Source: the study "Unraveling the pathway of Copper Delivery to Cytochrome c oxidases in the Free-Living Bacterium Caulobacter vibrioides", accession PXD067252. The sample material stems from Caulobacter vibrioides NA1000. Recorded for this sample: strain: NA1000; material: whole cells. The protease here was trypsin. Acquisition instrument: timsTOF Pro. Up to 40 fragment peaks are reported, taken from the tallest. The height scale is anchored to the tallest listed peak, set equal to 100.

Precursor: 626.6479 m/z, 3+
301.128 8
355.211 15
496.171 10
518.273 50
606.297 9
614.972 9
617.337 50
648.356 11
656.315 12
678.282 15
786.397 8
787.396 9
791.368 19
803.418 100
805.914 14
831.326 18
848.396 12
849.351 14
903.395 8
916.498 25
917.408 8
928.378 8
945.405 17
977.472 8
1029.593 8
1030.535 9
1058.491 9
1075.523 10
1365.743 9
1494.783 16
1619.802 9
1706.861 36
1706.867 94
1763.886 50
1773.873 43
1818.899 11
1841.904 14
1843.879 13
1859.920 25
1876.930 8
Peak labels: 301.128 YH internal, 355.211 y3, 496.171 b5-NH3, 518.273 y4, 617.337 y5, 678.282 PDEAHQ internal, 786.397 y6-NH3, 787.396 y6-NH3 iso1, 803.418 y6, 831.326 b8-H2O, 849.351 b8, 916.498 y7, 945.405 b9-NH3, 1029.593 y8, 1058.491 b10-NH3, 1075.523 b10, 1365.743 y11, 1494.783 y12, 1706.867 y14, 1763.886 y15
Sequence: NGPDEAHQLLWVYHAK (99%)
PTMs: none
Calculated monoisotopic mass: 1876.9220 Da
Precursor error: -0.1 ppm
Share of listed intensity explained: 65%
Bonds covered: 10 of 15
From protein: Cell division protein DipI (dipI, A0A0H3CDB6)
Residues: 61-76
Species: Caulobacter vibrioides
Residues the ladder does not order: P3-D4, A6-Q8, H14-K16